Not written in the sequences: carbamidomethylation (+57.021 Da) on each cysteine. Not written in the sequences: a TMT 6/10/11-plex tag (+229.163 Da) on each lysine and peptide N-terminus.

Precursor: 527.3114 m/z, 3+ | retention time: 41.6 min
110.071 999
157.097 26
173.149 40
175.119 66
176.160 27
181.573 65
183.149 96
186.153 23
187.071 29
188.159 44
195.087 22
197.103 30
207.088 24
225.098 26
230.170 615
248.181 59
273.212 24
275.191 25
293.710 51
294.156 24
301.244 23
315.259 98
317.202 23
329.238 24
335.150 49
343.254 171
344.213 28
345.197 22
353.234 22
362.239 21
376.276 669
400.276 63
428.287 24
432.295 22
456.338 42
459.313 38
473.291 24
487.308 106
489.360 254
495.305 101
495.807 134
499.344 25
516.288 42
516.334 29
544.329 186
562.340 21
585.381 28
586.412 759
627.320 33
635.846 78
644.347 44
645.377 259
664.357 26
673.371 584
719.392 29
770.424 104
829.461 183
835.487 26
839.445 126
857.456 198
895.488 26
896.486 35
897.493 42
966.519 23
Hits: {"LGSGEPSHPIK": 0.99}
Elemental formula: C65[13C]8H120N16[15N]2O20; Calculated monoisotopic mass: 1578.9135 Da; Intensity explained: 78%; Cleavages seen: 10 of 10; Neutral mass: 1578.912 Da; Stretches of unproven order: none
Fragment assignments: 376.276 = y1+, 489.360 = y2+, 586.412 = y3+, 293.710 = y3++, 362.239 = y4++, 343.254 = b1+, 400.276 = b2+, 487.308 = b3+, 544.329 = b4+, 673.371 = b5+, 770.424 = b6+, 857.456 = b7+, 839.445 = b7-H2O+, 315.259 = a1+, 459.313 = a3+, 516.334 = a4+, 645.377 = a5+, 829.461 = a7+, 187.071 = int. GE, 197.103 = int. SH-CO, 207.088 = int. SH-H2O, 225.098 = int. SH, 110.071 = imm(H), 230.170 = whole tag

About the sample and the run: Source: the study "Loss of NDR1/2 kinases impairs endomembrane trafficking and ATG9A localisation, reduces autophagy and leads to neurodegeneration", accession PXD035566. Sampled organism(s): Mus musculus. The sample: strain: C57BL/6J background; material: hippocampus; time: postnatal day 20; extract: total proteome (phospho-enrichment flow-through), high-pH reversed-phase fraction; tmt mix: 5 control and 5 Ndr1/2 double knockout hippocampi; fraction: high-pH fraction 4. The peptides come from proteins digested with trypsin. The instrument was Orbitrap Eclipse, and the fragmentation method was HCD.